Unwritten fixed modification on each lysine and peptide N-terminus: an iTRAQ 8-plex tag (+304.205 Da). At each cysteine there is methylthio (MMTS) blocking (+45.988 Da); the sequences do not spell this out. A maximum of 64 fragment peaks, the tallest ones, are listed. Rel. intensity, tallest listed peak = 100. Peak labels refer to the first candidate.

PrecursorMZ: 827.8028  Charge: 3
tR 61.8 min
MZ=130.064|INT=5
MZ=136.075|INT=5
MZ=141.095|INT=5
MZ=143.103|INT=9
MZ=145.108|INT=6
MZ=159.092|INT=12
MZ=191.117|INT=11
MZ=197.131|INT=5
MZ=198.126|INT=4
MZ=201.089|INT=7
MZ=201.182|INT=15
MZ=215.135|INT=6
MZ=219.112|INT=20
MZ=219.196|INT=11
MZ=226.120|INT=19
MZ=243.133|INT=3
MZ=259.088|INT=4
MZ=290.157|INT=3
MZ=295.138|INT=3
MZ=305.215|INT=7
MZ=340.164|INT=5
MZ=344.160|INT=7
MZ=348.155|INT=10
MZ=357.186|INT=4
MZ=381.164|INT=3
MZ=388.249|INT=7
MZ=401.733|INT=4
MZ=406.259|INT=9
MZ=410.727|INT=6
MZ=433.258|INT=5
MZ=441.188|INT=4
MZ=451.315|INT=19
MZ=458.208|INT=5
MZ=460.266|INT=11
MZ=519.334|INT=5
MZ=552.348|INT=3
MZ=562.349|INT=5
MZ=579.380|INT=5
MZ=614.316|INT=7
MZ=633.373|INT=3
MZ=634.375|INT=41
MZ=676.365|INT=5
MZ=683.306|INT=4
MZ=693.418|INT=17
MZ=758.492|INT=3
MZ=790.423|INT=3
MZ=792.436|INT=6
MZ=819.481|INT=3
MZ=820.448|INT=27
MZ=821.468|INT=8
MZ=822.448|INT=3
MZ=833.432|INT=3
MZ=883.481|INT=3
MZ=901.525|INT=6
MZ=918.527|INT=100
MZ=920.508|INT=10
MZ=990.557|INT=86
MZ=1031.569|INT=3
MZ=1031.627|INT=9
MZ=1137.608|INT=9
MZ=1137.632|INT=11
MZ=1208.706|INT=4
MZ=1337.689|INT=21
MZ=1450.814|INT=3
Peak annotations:
- 451.32: y1
- 579.38: y2
- 693.42: y3
- 821.47: y4
- 918.53: y5
- 1031.63: y6
- 406.26: b1
- 634.38: b3
- 820.45: b4
- 990.56: b6
- 1137.63: b7
- 1337.69: b9
- 1450.81: b10
- 562.35: y2-NH3
- 901.53: b5-H2O
- 191.12: int(AF-CO)
- 201.09: int(AE)
- 219.11: int(AF)
- 226.12: int(PQ)
- 243.13: int(EI)
- 348.16: int(FAE)
- 159.09: immonium W
Suggested sequence: TIDWVAFAEIIPQNQK
Probability correct: 0.99
Mods: only the fixed ones | Chemical formula: C101[13C]14H181N27[15N]2O31 | Precursor mass error: -0.9 ppm | Matched intensity: 66% | Protein match: ATP synthase peripheral stalk subunit d, mitochondrial (ATP5PD, O75947) | Species: Homo sapiens

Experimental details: The sample derives from Homo sapiens. Recorded for this sample: strain: Calu-3; material: cells. Proteolytic enzyme: trypsin. The data come from TripleTOF 5600.